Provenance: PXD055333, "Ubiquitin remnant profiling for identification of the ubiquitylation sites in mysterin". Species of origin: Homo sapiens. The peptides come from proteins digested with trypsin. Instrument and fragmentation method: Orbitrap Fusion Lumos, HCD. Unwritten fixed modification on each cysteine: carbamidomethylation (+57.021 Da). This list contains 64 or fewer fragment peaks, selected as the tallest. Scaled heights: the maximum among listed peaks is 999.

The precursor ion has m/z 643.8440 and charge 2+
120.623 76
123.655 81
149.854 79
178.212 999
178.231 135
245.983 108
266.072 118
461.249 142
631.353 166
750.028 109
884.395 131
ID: GEVQK[GG]AVNTAR
Confidence in the match: uncertain, 60%
Interpreted peaks:
- 461.249: y4
- 631.353: y6